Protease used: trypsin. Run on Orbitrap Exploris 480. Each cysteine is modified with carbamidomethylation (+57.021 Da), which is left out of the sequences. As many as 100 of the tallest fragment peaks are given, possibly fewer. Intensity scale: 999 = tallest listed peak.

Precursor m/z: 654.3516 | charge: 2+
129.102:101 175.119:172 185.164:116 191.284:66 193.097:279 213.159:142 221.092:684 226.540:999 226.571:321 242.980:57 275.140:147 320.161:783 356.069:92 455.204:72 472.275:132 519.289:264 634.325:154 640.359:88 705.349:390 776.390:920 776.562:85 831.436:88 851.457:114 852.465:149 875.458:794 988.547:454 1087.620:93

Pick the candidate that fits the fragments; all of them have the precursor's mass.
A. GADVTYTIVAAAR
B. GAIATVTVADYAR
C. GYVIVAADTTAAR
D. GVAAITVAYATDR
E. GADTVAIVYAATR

GYVIVAADTTAAR, candidate C.

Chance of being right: 99%
What each peak is:
- 175.12: y1
- 185.16: internal VI-CO
- 193.10: a2
- 213.16: internal VI
- 221.09: b2
- 320.16: b3
- 519.29: y5
- 705.35: y7
- 776.39: y8
- 875.46: y9
- 988.55: y10
- 1087.62: y11